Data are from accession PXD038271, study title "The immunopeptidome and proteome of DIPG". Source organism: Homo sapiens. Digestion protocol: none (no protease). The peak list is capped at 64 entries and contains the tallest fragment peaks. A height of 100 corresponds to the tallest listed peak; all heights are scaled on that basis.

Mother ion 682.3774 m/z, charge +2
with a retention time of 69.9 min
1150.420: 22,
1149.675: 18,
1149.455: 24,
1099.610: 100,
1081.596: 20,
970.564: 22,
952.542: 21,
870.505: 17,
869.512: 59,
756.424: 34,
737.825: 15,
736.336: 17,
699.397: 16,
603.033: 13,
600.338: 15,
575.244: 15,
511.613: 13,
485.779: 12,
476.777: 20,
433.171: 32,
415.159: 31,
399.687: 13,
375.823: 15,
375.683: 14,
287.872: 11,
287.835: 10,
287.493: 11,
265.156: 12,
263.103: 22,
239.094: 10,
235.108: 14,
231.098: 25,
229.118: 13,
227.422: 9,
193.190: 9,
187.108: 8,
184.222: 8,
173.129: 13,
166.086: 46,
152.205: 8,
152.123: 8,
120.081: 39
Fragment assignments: 1099.610 = b(11) | 869.512 = b(9) | 166.086 = y(1) | 120.081 = imm. F | 756.424 = b(8) | 231.098 = TE internal | 970.564 = b(10) | 952.542 = b(10)-H2O | 476.777 = b(10)-H2O 2+ | 1081.596 = b(11)-H2O | 699.397 = b(7) | 600.338 = b(6) | 229.118 = EV internal | 485.779 = b(10) 2+ | 265.156 = y(2) | 187.108 = SV internal
Peptide matches:
  KSVLGDVGITEVF: 99%
Calculated monoisotopic mass: 1362.7395 Da
Precursor error: +0.6 ppm
Backbone bonds with an ion: 7 of 12
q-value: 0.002
Organism: Bos taurus
Neutral mass: 1362.740 Da
Order not shown by the fragments: K1-D6